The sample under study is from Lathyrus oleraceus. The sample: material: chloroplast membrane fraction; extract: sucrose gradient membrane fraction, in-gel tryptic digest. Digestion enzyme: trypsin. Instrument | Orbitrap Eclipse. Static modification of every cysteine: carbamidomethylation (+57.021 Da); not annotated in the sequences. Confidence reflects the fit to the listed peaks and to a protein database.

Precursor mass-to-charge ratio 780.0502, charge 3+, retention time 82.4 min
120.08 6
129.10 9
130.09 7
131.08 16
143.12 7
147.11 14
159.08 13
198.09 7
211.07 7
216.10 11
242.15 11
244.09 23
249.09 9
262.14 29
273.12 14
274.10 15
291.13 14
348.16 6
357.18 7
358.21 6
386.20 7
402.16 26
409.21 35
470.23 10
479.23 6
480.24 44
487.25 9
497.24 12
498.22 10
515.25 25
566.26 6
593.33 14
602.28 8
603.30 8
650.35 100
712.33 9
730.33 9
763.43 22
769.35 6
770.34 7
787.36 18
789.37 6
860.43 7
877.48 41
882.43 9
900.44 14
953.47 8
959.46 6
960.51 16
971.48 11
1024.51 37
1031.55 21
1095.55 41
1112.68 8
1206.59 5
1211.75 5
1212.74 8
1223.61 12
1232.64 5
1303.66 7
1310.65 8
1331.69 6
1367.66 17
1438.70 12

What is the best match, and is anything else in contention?
SADQLSQGLAGSQAM[+15.9949]NIGLAFDK - almost certain, 99%

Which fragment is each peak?
147.11 -> y1 | 262.14 -> y2 | 409.21 -> y3 | 480.24 -> y4 | 593.33 -> y5 | 650.35 -> y6 | 763.43 -> y7 | 877.48 -> y8 | 1024.51 -> y9 | 1095.55 -> y10 | 1223.61 -> y11 | 1310.65 -> y12 | 1367.66 -> y13 | 1438.70 -> y14 | 159.08 -> b2 | 274.10 -> b3 | 402.16 -> b4 | 515.25 -> b5 | 602.28 -> b6 | 730.33 -> b7 | 787.36 -> b8 | 900.44 -> b9 | 971.48 -> b10 | 129.10 -> y1-H2O | 130.09 -> y1-NH3 | 960.51 -> y9-CH4SO | 1031.55 -> y10-CH4SO | 1206.59 -> y11-NH3 | 603.30 -> y11-H2O²⁺ | 1303.66 -> y13-CH4SO | 860.43 -> y17-NH3²⁺ | 497.24 -> b5-H2O | 498.22 -> b5-NH3 | 712.33 -> b7-H2O | 769.35 -> b8-H2O | 770.34 -> b8-NH3 | 882.43 -> b9-H2O | 953.47 -> b10-H2O | 131.08 -> a2 | 487.25 -> a5 | 198.09 -> internal SQ-H2O | 216.10 -> internal SQ | 242.15 -> internal QL | 244.09 -> internal DQ | 273.12 -> internal SQG | 357.18 -> internal DQL | 386.20 -> internal LSQG | 120.08 -> immonium F